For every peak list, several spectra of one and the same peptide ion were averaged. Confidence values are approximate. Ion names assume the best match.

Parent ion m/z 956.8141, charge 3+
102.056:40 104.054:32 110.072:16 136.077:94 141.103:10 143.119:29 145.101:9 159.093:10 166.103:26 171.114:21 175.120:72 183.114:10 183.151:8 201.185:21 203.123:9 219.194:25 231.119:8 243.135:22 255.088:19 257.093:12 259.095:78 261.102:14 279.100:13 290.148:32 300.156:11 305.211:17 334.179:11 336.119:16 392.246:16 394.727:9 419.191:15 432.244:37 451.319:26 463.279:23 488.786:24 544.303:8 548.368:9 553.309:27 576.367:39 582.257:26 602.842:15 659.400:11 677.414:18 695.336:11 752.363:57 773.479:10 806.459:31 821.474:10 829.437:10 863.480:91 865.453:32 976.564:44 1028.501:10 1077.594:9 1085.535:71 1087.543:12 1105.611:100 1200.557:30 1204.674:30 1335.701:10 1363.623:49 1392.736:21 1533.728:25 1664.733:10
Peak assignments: 102.06 imm. E, 104.05 imm. M, 136.08 imm. Y, 143.12 GL-CO internal, 171.11 GL internal, 175.12 y1, 203.12 VM-CO internal, 231.12 VM internal, 243.14 LE internal, 279.10 YD internal, 290.15 y2, 300.16 EGL internal, 305.21 whole tag, 334.18 GIY internal, 336.12 YDG internal, 392.25 b1, 419.19 y3, 463.28 b2, 548.37 a3, 576.37 b3, 582.26 y4, 659.40 b4-H2O, 677.41 b4, 695.34 y5, 752.36 y6, 806.46 b5, 863.48 b6, 865.45 y7, 976.56 b7, 1028.50 y8, 1085.54 y9, 1105.61 b8, 1200.56 y10, 1204.67 b9, 1335.70 b10, 1363.62 y11, 1392.74 b11, 1533.73 y13
First choice: [iTRAQ8plex]-SALTEGLEVMGIYDGYLGLYEDR (99%)
Molecular formula: C121[13C]7H198N29[15N]O42S | Calculated mass: 2867.4206 Da | Share of listed intensity explained: 72% | Bonds covered: 22 of 22 | Protein match: ATP-dependent 6-phosphofructokinase isozyme 1 (pfkA, P0A796) | Residues: 27-49 | Organism: Escherichia coli | Stretches of unproven order: none

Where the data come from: The material is from Escherichia coli. Spectra were acquired by HCD fragmentation.